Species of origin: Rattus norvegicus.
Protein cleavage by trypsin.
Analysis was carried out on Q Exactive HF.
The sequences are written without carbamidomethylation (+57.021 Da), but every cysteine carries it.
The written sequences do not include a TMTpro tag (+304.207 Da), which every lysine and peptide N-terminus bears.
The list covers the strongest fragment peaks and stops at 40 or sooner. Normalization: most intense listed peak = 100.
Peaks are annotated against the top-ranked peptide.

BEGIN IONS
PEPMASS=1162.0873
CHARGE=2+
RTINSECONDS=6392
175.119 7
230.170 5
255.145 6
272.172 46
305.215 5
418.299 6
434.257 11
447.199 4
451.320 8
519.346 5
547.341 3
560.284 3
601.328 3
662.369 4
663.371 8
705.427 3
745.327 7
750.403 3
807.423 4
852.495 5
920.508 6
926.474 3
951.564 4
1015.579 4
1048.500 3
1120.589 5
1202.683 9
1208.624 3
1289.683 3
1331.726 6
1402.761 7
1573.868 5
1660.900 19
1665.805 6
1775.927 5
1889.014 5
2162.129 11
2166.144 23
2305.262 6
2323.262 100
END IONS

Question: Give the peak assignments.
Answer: y1 +R (175.119) | y2 +P (272.172) | y6 (745.327) | b1 +L (418.299) | b2 +T (519.346) | b3 +W (705.427) | b4 +F (852.495) | b5 +V (951.564) | y2-NH3 (255.145) | cleaved tag (305.215)

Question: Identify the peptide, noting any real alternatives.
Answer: LTWFVNEGLVDGWDDPR
Conf.: 99%
Runners-up: none close

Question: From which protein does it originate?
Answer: Bifunctional glutamate/proline--tRNA ligase (Eprs1, A0A8I6GJ92), residues 438 to 454; it is shared, with other genes numbering 1.